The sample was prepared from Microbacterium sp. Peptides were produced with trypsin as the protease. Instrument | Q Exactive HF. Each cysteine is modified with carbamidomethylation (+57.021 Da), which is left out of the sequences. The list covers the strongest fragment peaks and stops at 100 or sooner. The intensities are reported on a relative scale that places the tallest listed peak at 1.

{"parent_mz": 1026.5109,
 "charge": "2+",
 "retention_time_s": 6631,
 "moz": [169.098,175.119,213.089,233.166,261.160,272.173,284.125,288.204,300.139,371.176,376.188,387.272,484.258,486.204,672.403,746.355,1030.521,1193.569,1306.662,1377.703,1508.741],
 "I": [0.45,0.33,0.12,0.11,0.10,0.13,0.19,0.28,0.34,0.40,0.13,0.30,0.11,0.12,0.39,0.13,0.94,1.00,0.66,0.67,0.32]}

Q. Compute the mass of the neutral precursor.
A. The expression (m/z − 1.00728) × 2 evaluates to 2051.007 Da.

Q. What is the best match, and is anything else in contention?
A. LFDPAMALYGGEDGLDIVR, probability 99%

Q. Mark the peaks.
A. 169.10 int. PA, 175.12 y1, 213.09 int. DP, 233.17 a2, 261.16 b2, 284.13 int. DPA, 300.14 int. PAM, 371.18 int. PAMA, 376.19 b3, 387.27 y3, 484.26 int. PAMAL, 672.40 y6, 746.36 b7, 1030.52 y10, 1193.57 y11, 1306.66 y12, 1377.70 y13, 1508.74 y14

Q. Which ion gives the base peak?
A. The signal at m/z 1193.569 corresponds to y11, namely the last 11 residues (YGGEDGLDIVR), charge 1+.

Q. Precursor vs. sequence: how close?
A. From the calculated m/z, 1026.5090, an error of +1.9 ppm follows.

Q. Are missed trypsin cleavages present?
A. None present.

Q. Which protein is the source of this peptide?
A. Release factor glutamine methyltransferase (prmC, A0AAJ5SLZ5, Microbacterium maritypicum), residues 210 to 228.